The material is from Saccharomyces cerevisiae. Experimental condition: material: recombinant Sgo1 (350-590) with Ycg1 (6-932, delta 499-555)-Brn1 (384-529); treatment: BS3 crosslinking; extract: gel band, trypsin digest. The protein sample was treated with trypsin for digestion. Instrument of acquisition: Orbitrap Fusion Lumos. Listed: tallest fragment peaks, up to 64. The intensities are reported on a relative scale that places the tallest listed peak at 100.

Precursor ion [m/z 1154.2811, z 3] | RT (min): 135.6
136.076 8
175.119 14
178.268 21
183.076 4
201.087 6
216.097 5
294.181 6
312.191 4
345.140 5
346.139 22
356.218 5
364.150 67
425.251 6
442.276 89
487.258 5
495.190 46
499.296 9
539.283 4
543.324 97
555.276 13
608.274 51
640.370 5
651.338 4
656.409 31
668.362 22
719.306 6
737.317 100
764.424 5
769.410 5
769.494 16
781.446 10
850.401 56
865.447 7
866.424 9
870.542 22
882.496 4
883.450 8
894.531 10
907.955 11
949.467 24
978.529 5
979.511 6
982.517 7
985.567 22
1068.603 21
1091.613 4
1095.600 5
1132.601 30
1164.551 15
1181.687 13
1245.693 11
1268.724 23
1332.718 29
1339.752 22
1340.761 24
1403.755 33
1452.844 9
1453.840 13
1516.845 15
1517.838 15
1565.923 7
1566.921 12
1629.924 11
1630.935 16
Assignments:
  175.119 y1 +R
  442.276 y4 +PAV
  543.324 y5 +T
  656.409 y6 +I
  769.494 y7 +L
  870.542 y8 +T
  985.567 y9 +D
  1132.601 y10 +M[Oxidation]
  1245.693 y11 +L
  1332.718 y12 +S
  1403.755 y13 +A
  1516.845 y14 +I
  1629.924 y15 +L
  201.087 b2 +[Delta:H(2)C(2)]-SS
  364.150 b3 +Y
  495.190 b4 +M
  608.274 b5 +L
  737.317 b6 +E
  850.401 b7 +L
  949.467 b8 +V
  1164.551 b10 +NT
  425.251 y4-NH3
  1068.603 y10-CH4SO
  1181.687 y11-CH4SO
  1268.724 y12-CH4SO
  1339.752 y13-CH4SO
  1452.844 y14-CH4SO
  1565.923 y15-CH4SO
  1091.613 y20-H2O++
  183.076 b2-H2O
  346.139 b3-H2O
  719.306 b6-H2O
  216.097 internal NT
  294.181 internal TPL-H2O
  312.191 internal TPL
  345.140 internal TEN
  356.218 internal LEL
  487.258 internal MLEL
  555.276 internal PLTEN
  668.362 internal PLTENI
  136.076 immonium Y
  1340.761 y13-CH4SO isotope
  1453.840 y14-CH4SO isotope
  1517.838 y14 isotope
  1566.921 y15-CH4SO isotope
  1630.935 y15 isotope
Interpretation: [Delta:H(2)C(2)]-SSYMLELVNTPLTENILIASLM[Oxidation]DTLITPAVR
Confidence: very likely, 90%
Other contenders: none in contention
Modified residues: an acetaldehyde adduct on the N-terminus and oxidation on M22
Monoisotopic mass: 3459.8245 Da
Explained intensity: 89%
Bonds covered: 21 of 30
Protein: Condensin complex subunit 3 (YCG1, Q06680)
Location: 582-612
Neutral mass: 3459.821 Da
Stretches of unproven order: S1-S2, N9-T10, P11-I16, P28-V30